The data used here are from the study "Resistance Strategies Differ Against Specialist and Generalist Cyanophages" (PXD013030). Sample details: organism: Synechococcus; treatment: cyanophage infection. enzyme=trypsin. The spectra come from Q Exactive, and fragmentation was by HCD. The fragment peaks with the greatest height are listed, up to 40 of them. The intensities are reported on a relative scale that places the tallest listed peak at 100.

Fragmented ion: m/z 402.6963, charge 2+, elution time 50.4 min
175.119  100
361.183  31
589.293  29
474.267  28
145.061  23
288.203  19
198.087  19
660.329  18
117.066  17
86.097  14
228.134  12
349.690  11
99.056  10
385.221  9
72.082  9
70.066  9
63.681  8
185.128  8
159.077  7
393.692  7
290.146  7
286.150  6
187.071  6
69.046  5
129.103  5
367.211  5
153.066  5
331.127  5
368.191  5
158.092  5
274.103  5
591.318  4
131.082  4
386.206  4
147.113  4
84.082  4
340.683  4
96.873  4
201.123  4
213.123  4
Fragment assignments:
175.119: y1
361.183: y3
589.293: y5
474.267: y4
145.061: b2
198.087: b3-18
660.329: y6
117.066: a2
86.097: imm L/I
185.128: int. LA
159.077: int. SA
393.692: parent-18^2
290.146: y2
187.071: int. AD
331.127: b4
158.092: y1-17
274.103: int. SAD
131.082: int. SA-28
Likeliest peptide: GSADLADR [99%]
Modifications: none